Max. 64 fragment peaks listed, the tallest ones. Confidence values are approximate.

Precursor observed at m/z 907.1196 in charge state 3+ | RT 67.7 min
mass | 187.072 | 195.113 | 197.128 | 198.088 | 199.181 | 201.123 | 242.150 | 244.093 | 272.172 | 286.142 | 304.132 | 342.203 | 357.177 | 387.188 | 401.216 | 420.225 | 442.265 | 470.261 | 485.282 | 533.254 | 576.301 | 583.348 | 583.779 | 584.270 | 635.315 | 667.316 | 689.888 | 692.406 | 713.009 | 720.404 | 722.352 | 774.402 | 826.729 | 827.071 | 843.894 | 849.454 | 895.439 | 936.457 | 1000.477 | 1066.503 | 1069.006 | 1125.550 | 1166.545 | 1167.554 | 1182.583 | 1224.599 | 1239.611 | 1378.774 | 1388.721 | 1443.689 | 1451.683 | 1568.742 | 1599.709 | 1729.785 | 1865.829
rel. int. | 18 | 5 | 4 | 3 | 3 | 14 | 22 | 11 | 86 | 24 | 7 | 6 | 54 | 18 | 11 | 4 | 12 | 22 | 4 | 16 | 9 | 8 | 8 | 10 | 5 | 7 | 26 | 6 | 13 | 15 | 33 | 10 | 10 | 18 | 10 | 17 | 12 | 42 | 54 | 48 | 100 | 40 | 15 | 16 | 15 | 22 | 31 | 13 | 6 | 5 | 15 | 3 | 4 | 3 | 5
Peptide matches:
1. LQDLLHEALQDYELSQRHEEPR (99%)
Mods: none
Chemical formula: C117H183N35O40
Monoisotopic mass: 2718.3362 Da
Precursor mass error: +0.3 ppm
Intensity explained: 60%
Backbone bonds with an ion: 12 of 21
Protein match: Steroid hormone receptor ERR2 (Esrrb, Q61539)
Organism: Mus musculus
Assigned peaks:
m/z 201.123: int. LS
m/z 242.150: b2
m/z 244.093: int. QD
m/z 272.172: y2
m/z 342.203: int. DLL
m/z 357.177: b3
m/z 401.216: y3
m/z 442.265: a4
m/z 470.261: b4
m/z 485.282: int. LSQR
m/z 576.301: y9^2+
m/z 583.348: b5
m/z 667.316: y5
m/z 692.406: a6
m/z 720.404: b6
m/z 722.352: y11^2+
m/z 843.894: y13^2+
m/z 849.454: b7
m/z 1000.477: y16^2+
m/z 1069.006: y17^2+
m/z 1125.550: y18^2+
m/z 1224.599: b20^2+
m/z 1239.611: y20^2+
m/z 1443.689: y11
m/z 1568.742: b13

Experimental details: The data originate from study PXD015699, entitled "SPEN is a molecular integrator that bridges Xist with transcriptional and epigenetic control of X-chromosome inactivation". The sample was obtained from Mus musculus. The sample: material: nuclear extract; extract: GFP-trap immunoprecipitate. Enzymatic digestion was performed using trypsin. MS instrument: Q Exactive HF-X | fragmentation: HCD.